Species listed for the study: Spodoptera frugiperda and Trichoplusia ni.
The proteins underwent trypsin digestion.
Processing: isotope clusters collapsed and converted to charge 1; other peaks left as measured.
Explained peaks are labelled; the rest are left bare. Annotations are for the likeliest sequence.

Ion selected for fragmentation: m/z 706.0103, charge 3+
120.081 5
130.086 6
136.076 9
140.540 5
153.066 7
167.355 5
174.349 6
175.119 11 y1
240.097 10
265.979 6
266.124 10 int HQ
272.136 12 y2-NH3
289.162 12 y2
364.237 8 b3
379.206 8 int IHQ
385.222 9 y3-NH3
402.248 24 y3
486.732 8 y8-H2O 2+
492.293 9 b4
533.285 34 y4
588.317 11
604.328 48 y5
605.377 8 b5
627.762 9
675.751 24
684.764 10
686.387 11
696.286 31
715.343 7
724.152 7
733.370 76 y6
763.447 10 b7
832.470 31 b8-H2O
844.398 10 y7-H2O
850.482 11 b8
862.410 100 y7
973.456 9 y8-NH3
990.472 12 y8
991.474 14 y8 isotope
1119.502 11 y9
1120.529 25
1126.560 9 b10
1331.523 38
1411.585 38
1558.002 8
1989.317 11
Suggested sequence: LIHQLSASM[Oxidation]EQEEAMINR
Est. probability: 99%
Calculated mass: 2115.0089 Da
Error: +0.1 ppm
Observed mass: 2115.009 Da